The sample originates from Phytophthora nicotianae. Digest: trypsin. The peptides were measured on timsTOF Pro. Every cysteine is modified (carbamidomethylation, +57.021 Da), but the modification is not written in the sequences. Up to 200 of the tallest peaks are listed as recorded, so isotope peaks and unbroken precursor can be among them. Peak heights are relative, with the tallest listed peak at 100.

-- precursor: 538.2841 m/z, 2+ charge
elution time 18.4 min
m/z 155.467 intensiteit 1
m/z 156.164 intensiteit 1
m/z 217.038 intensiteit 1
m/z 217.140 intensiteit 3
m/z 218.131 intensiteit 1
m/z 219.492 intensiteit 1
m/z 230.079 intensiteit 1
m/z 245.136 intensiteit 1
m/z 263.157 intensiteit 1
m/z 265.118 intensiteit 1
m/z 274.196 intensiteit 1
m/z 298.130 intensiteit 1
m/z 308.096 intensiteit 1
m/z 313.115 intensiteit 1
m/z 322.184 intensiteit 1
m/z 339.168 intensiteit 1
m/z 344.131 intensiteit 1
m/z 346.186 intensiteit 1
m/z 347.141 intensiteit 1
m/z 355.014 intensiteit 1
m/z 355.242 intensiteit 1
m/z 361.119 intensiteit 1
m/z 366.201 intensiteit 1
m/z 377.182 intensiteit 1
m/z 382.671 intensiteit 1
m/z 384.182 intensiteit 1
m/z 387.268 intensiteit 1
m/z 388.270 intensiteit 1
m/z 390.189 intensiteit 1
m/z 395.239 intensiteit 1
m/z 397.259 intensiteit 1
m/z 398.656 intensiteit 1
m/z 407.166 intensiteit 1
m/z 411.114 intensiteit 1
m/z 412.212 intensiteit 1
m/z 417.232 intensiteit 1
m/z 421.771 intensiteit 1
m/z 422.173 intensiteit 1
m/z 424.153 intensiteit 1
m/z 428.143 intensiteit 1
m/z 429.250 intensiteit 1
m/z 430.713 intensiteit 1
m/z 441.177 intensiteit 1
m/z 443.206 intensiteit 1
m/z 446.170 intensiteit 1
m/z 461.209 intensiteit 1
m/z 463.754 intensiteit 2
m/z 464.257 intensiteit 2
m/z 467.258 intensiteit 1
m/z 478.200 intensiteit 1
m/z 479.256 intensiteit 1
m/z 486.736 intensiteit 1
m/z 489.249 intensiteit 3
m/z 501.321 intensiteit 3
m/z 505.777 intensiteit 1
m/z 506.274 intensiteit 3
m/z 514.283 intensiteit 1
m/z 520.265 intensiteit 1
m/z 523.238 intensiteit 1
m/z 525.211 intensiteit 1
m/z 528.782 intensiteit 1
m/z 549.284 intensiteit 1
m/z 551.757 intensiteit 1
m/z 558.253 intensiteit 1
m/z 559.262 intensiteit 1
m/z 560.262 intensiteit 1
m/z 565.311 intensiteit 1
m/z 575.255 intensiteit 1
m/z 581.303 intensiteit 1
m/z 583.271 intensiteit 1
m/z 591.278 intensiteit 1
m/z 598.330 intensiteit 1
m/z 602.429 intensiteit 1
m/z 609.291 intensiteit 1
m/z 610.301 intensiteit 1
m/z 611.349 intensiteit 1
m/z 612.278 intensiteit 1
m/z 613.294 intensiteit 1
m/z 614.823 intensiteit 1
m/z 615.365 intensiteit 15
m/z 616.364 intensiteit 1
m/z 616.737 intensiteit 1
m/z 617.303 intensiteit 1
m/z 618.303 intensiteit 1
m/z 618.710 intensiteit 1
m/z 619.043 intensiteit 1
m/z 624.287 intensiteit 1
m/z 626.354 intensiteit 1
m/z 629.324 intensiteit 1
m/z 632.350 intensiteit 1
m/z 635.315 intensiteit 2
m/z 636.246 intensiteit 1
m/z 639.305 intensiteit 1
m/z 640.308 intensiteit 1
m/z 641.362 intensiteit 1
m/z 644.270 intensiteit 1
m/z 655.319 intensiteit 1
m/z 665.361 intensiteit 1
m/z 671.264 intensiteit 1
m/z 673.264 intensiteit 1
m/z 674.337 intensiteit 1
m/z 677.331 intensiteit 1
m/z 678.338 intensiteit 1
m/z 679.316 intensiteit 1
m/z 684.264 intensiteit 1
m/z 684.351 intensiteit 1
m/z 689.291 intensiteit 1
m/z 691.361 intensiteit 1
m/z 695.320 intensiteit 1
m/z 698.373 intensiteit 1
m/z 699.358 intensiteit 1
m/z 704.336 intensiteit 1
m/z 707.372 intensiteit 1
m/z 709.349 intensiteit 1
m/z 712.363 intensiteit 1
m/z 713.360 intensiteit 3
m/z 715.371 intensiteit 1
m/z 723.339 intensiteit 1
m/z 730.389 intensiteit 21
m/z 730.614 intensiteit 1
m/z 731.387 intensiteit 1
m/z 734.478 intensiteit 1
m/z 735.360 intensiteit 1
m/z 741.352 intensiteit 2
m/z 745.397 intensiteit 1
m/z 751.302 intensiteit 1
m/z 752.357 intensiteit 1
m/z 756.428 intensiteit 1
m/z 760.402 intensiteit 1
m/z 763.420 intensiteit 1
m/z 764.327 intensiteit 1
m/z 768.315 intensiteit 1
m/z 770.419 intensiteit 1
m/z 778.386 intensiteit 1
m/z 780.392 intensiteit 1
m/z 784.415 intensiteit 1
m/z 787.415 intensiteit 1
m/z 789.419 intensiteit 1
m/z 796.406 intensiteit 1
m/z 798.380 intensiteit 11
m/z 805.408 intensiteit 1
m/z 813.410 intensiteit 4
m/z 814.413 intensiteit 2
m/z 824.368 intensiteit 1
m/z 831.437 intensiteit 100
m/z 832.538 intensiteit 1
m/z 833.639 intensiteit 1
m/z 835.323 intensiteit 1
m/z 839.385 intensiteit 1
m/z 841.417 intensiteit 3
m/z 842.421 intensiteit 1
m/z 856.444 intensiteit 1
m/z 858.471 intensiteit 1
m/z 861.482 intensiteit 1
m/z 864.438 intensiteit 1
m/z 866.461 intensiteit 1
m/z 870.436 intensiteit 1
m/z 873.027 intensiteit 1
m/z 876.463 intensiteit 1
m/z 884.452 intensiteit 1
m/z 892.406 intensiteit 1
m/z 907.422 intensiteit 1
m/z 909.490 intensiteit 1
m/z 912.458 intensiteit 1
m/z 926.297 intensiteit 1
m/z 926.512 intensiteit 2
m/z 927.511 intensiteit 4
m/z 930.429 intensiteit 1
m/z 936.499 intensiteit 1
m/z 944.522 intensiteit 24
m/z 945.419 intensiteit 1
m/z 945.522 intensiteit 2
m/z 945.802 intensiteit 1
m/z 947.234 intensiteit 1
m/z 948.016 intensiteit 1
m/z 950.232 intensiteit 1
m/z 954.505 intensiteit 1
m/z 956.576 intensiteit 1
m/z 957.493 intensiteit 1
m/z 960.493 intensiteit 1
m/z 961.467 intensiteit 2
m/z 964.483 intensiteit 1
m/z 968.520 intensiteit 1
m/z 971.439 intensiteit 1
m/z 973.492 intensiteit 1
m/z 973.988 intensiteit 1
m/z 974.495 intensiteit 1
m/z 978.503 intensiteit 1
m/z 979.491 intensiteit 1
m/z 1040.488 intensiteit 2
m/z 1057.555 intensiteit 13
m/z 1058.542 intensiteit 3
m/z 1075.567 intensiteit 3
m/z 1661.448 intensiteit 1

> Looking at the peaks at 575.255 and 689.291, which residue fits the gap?
A difference of 114.036 is observed; it matches asparagine (N), residue mass 114.043.

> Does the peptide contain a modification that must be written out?
Nope.

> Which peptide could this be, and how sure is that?
MLTDNNLVR
How sure: 0.99

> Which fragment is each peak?
387.268,y3+
501.321,y4+
615.365,y5+
730.389,y6+
831.437,y7+
944.522,y8+
245.136,b2+
346.186,b3+
461.209,b4+
575.255,b5+
689.291,b6+
598.330,y5-NH3+
713.360,y6-NH3+
813.410,y7-H2O+
926.512,y8-H2O+
927.511,y8-NH3+
463.754,y8-H2O++
464.257,y8-NH3++
443.206,b4-H2O+
217.140,a2+
1075.567,p+
230.079,internal-DN
388.270,y3+ isotope
616.364,y5+ isotope
731.387,y6+ isotope
814.413,y7-H2O+ isotope
945.522,y8+ isotope